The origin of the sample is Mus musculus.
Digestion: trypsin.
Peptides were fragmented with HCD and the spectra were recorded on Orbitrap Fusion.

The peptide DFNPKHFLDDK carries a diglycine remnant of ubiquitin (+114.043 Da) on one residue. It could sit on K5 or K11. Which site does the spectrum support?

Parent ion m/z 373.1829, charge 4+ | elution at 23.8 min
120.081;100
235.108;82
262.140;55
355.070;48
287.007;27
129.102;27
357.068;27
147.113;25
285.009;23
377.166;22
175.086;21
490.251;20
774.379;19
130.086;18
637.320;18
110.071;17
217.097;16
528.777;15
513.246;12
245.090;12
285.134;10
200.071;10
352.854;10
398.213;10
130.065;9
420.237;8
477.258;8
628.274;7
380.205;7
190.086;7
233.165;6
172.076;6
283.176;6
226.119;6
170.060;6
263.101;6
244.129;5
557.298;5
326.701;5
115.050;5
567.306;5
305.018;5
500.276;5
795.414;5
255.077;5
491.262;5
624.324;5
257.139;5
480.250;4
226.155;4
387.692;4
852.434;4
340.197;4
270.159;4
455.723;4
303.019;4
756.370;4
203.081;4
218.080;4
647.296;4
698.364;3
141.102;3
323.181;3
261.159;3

DFNPK(gg)HFLDDK, with K5 as the site. With the modification on K5 there is a fit to y(1) at 147.113, y(2) at 262.140 and y(3) at 377.166; with it on K11 there is not.

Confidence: 99%
What each peak is:
  110.071 imm H
  120.081 imm F
  129.102 y(1)-H2O
  130.086 y(1)-NH3
  147.113 y(1)
  233.165 internal FL-CO
  235.108 a(2)
  244.129 y(2)-H2O
  245.090 b(2)-H2O
  261.159 internal FL
  262.140 y(2)
  263.101 b(2)
  285.134 b(6)^3
  340.197 internal PK(gg)
  377.166 y(3)
  380.205 internal K(gg)H
  387.692 y(6)^2
  477.258 internal PK(gg)H
  490.251 y(4)
  513.246 internal HFLD
  624.324 internal PK(gg)HF
  637.320 y(5)
  756.370 y(6)-H2O
  774.379 y(6)
  852.434 internal PK(gg)HFLD